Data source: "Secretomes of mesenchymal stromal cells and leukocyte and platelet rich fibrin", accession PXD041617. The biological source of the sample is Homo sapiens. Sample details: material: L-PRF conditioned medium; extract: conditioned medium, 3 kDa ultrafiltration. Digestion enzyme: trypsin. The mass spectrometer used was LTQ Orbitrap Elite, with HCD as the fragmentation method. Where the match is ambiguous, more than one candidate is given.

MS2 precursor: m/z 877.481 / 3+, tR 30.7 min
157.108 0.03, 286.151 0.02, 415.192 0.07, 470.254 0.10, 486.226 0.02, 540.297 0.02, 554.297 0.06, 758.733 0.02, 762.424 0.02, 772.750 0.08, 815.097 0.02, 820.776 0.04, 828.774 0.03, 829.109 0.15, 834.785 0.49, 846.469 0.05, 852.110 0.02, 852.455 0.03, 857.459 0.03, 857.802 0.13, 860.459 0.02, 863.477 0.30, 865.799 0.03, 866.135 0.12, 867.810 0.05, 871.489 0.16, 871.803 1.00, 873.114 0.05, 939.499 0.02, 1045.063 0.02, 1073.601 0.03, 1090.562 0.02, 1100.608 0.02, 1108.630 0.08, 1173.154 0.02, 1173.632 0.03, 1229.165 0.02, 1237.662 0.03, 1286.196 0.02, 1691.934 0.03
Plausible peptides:
* REEAPSLRPAPPPISGGGYRARPAK: 0.90
Elemental formula: C115H188N38O33; Bonds covered: 6 of 24; Organism: Homo sapiens; Neutral mass: 2629.421 Da
Identified fragments: 286.15 b2, 415.19 b3, 470.25 b8²⁺, 486.23 b4, 554.30 b10²⁺, 762.42 y15²⁺, 846.47 y17²⁺, 871.80 precursor-NH3³⁺, 939.50 b8, 1090.56 b10-NH3, 1108.63 y22²⁺, 1173.15 y23²⁺, 1229.17 y24-NH3²⁺, 1237.66 y24²⁺, 1691.93 y17